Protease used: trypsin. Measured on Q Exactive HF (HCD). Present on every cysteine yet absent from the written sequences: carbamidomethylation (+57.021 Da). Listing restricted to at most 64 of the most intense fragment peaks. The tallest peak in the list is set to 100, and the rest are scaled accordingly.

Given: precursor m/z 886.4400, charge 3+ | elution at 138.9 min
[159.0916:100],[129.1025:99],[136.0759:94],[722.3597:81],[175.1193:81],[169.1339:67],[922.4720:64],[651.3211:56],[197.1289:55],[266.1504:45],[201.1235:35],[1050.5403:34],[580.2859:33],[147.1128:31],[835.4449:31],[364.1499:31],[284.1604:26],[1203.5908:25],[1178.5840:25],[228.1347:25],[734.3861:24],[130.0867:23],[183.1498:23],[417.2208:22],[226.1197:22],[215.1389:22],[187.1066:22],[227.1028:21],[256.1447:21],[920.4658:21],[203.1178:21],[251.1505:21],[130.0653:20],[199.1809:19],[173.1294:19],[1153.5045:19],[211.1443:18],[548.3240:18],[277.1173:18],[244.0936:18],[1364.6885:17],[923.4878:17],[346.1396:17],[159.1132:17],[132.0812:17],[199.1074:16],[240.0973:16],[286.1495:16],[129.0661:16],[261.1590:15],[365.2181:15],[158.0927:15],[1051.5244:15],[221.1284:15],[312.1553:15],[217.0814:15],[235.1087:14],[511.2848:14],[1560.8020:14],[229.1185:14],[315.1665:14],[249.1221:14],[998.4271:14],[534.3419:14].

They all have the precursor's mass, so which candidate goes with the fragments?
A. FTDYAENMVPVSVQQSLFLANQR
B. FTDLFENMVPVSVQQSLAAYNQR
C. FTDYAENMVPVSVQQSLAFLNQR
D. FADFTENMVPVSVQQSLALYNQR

B, FTDLFENMVPVSVQQSLAAYNQR.

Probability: 0.99
Ions assigned: {"immonium Y": 136.0759, "y1-NH3": 158.0927, "y1": 175.1193, "a2": 221.1284, "b2": 249.1221, "PVS-H2O internal": 266.1504, "PVS internal": 284.1604, "y2-NH3": 286.1495, "SVQ internal": 315.1665, "b3-H2O": 346.1396, "b3": 364.1499, "y3": 417.2208, "PVSVQ internal": 511.2848, "y4": 580.2859, "y5": 651.3211, "y6": 722.3597, "y7": 835.4449, "y8": 922.4720, "b8": 998.4271, "y9": 1050.5403, "y10": 1178.5840, "y12": 1364.6885, "y14": 1560.8020}